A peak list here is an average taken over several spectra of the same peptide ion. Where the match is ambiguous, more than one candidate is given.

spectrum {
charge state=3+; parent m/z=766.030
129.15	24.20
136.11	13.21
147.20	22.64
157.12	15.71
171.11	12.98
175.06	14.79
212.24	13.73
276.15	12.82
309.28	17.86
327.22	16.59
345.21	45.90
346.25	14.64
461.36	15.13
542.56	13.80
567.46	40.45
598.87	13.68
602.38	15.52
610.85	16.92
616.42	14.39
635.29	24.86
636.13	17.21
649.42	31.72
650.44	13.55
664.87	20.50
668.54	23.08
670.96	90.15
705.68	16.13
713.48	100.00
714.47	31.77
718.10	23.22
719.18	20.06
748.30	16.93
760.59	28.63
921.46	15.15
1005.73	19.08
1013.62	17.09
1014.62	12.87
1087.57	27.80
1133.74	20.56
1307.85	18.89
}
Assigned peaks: y1 at 147.20, y3 at 345.21, y6 at 616.42, y7 at 713.48, y9 at 921.46, y9++ at 461.36, y11 at 1133.74, y11++ at 567.46, y12++ at 610.85, y13 at 1307.85, y19+++ at 670.96, b2 at 157.12, y3-H2O at 327.22, a2 or y1-H2O at 129.15, y7 isotope at 714.47
Matches:
1) VGEPTQ(deam)M(ox)QTSSPDAHPASLPTK 0.50
2) VGEPTQM(ox)Q(deam)TSSPDAHPASLPTK 0.45

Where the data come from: Sampled organism(s): Zea mays. Acquired with HCD fragmentation. Fragment masses are of low resolution, good to about 0.5 m/z.